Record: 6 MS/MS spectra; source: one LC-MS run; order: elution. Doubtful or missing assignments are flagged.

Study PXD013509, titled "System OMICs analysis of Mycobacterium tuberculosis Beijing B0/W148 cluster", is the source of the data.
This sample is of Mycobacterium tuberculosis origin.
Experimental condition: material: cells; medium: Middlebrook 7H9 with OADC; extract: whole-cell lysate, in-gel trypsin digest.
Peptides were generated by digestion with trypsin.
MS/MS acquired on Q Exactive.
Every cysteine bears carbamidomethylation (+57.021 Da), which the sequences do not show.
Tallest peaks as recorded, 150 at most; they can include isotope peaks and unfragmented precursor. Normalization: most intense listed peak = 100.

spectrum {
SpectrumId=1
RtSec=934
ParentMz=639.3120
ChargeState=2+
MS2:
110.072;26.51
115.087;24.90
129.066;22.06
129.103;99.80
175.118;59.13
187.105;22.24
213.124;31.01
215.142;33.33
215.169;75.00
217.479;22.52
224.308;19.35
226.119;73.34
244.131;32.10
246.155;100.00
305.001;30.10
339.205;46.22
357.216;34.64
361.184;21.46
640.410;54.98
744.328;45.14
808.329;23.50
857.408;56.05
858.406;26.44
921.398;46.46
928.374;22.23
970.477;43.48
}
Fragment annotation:
* 175.12 = y_1+
* 246.16 = y_2+
* 361.18 = y_3+
* 808.33 = y_7+
* 921.40 = y_8+
* 244.13 = b_2+
* 357.22 = b_3+
* 744.33 = y_7-CH4SO+
* 857.41 = y_8-CH4SO+
* 226.12 = b_2-H2O+
* 339.21 = b_3-H2O+
* 858.41 = y_8-CH4SO+ iso1
Likeliest peptide: DKLLANM(ox)DDAR
Match probability: 99%
Monoisotopic mass: 1276.6082 Da | Precursor neutral mass: 1276.609 Da

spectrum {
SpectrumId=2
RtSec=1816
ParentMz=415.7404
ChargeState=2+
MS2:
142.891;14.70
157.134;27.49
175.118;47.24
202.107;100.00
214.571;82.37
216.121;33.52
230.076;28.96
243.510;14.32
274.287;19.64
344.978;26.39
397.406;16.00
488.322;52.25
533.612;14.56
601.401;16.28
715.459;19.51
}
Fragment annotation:
* 175.12 = y_1+
* 488.32 = y_4+
* 601.40 = y_5+
* 230.08 = b_2+
Likeliest peptide: DNLTVLR
Match probability: 99%
Monoisotopic mass: 829.4658 Da | Precursor neutral mass: 829.466 Da

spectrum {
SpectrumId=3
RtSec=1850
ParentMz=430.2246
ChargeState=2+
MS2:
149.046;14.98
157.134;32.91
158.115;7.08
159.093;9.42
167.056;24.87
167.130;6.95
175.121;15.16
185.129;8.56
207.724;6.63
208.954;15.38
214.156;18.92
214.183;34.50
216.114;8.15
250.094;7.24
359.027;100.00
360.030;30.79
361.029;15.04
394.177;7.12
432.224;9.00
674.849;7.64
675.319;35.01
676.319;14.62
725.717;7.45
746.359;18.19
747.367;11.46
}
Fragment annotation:
* 175.12 = y_1+
* 432.22 = y_3+
* 675.32 = y_5+
* 746.36 = y_6+
* 185.13 = b_2+
* 157.13 = a_2+
* 214.16 = a_3+
* 159.09 = Imm-W
* 676.32 = y_5+ iso1
* 747.37 = y_6+ iso1
Likeliest peptide: LAGWQER
Match probability: 99%
Monoisotopic mass: 858.4348 Da | Precursor neutral mass: 858.435 Da

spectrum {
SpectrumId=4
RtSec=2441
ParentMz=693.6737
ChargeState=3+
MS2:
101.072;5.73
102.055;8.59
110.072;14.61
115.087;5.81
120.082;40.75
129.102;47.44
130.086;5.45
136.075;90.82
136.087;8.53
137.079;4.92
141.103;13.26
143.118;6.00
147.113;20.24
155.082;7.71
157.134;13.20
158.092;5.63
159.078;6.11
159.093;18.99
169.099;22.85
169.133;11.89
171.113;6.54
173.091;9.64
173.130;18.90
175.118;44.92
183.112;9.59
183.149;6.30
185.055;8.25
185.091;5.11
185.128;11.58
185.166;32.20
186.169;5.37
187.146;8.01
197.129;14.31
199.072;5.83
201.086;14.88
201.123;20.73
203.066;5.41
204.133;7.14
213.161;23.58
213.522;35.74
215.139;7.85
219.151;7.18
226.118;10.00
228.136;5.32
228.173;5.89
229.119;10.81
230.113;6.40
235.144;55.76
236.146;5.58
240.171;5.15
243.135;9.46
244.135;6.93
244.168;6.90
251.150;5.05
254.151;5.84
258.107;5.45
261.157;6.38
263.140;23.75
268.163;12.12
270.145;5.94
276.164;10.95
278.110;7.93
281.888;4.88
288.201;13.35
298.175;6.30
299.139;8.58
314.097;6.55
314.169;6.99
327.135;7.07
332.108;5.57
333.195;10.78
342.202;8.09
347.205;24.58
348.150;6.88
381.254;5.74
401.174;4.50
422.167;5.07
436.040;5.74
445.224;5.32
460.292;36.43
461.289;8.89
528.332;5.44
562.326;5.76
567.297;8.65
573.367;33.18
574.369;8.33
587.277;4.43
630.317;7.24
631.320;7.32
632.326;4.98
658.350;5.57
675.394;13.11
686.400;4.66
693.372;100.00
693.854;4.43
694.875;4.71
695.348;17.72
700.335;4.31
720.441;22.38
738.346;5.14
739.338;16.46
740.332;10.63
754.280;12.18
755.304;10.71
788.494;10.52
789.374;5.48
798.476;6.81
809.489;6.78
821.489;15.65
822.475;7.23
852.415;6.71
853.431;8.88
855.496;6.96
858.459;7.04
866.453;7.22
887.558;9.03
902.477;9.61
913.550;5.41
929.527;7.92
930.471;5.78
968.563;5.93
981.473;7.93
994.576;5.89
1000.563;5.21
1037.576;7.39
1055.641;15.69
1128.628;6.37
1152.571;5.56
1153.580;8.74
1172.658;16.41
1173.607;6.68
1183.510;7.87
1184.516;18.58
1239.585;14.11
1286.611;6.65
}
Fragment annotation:
* 175.12 = y_1+
* 276.16 = y_2+
* 347.21 = y_3+
* 460.29 = y_4+
* 573.37 = y_5+
* 720.44 = y_6+
* 821.49 = y_7+
* 1037.58 = y_9+
* 1152.57 = y_10+
* 263.14 = b_2+
* 158.09 = y_1-NH3+
* 981.47 = y_17-H2O++
* 235.14 = a_2+
* 102.06 = Imm-E
* 120.08 = Imm-F
* 136.08 = Imm-Y
* 137.08 = Imm-Y iso1
* 236.15 = a_2+ iso1
* 574.37 = y_5+ iso1
Likeliest peptide: VYYNGDKSDSETFLIATR
Match probability: 99%
Monoisotopic mass: 2077.9956 Da | Precursor neutral mass: 2077.999 Da
Likely also present: DSEPAVILTTAAAK [z=2] - y_1+ 147.11, b_2+ 203.07, b_3+ 332.11, y_8+ 788.49, y_9+ 887.56, y_11+ 1055.64

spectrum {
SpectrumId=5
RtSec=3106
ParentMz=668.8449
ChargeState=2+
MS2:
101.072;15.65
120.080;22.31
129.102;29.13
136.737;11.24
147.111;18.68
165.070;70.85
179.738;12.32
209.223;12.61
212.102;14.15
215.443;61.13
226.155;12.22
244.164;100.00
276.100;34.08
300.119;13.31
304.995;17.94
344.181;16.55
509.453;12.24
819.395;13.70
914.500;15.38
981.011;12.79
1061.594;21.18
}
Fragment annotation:
* 147.11 = y_1+
* 244.16 = y_2+
* 1061.59 = y_9+
* 276.10 = b_2+
* 129.10 = y_1-H2O+
* 226.16 = y_2-H2O+
* 212.10 = b_2-CH4SO+
* 344.18 = internal TIE
* 101.07 = Imm-Q
* 120.08 = Imm-F
Likeliest peptide: M(ox)QFDVTIEIPK
Match probability: 90%
Monoisotopic mass: 1335.6744 Da | Precursor neutral mass: 1335.675 Da

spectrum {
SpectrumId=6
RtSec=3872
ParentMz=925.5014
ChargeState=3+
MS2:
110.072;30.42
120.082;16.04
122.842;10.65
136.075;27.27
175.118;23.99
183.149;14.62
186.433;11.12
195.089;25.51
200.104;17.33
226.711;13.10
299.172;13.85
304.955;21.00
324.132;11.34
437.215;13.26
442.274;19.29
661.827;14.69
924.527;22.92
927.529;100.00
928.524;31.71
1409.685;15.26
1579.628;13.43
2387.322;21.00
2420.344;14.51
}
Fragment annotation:
* 175.12 = y_1+
* 927.53 = y_8+
* 195.09 = b_2+
* 324.13 = b_3+
* 437.22 = b_4+
* 661.83 = b_13++
* 200.10 = internal AQ
* 110.07 = Imm-H
* 928.52 = y_8+ iso1
Likeliest peptide: HGELLGGHLVGHDVAELLPELTLAQR
Match probability: 60%
Precursor neutral mass: 2773.482 Da